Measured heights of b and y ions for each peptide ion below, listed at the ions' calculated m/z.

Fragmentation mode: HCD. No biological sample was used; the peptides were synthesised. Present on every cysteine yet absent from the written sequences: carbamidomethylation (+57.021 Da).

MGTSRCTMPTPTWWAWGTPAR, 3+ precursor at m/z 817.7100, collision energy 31
758.394:100% y(7)
687.357:100% y(6)
944.474:72% y(8)
501.278:70% y(5)
925.369:62% b(8)
1123.469:49% b(10)
1328.653:30% y(11)
343.209:25% y(3)
1130.553:20% y(9)
1321.570:16% b(12)
664.830:14% y(11)(2+)
1231.601:14% y(10)
444.257:12% y(4)
794.328:12% b(7)
175.119:12% y(1)
1507.649:8% b(13)
1526.754:6% y(13)
661.289:5% b(12)(2+)
562.238:5% b(10)(2+)
511.714:4% b(9)(2+)
1081.507:4% y(18)(2+)
763.881:4% y(13)(2+)
847.368:3% b(14)(2+)
463.188:3% b(8)(2+)
397.668:3% b(7)(2+)
533.250:2% b(5)

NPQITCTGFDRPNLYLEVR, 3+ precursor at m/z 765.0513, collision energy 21
920.954:100% y(15)(2+)
977.496:39% y(16)(2+)
870.430:26% y(14)(2+)
453.246:23% b(4)
340.162:21% b(3)
1041.526:18% y(17)(2+)
739.891:18% y(12)(2+)
790.415:15% y(13)(2+)
274.187:10% y(2)
212.103:8% b(2)
580.333:7% y(9)(2+)
637.846:5% y(10)(2+)
1010.483:4% b(17)(2+)
554.293:4% b(5)
711.380:4% y(11)(2+)
645.798:3% b(11)(2+)
1003.557:3% y(8)
175.119:2% y(1)
679.377:2% y(5)
945.962:2% b(16)(2+)

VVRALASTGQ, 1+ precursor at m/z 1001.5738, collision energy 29
855.505:100% b(9)
355.245:98% b(3)
610.404:34% b(6)
463.215:29% y(5)
798.483:29% b(8)
539.366:23% b(5)
576.299:23% y(6)
426.282:22% b(4)
803.437:21% y(8)
647.336:19% y(7)
697.436:18% b(7)
392.178:16% y(4)
305.146:15% y(3)
199.144:8% b(2)
204.098:7% y(2)
147.076:7% y(1)

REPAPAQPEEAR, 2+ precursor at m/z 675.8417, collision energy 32
246.156:100% y(2)
1065.532:83% y(10)
1105.527:64% b(10)
750.389:51% b(7)
286.151:46% b(2)
175.119:36% y(1)
1194.575:26% y(11)
976.485:25% b(9)
375.199:24% y(3)
1176.564:21% b(11)
897.442:20% y(8)
454.241:16% b(4)
601.294:15% y(5)
622.331:9% b(6)
449.225:9% y(8)(2+)
533.270:6% y(10)(2+)
968.480:4% y(9)
729.353:4% y(6)
375.698:2% b(7)(2+)
800.390:2% y(7)
383.204:1% b(3)
553.267:1% b(10)(2+)
311.669:1% b(6)(2+)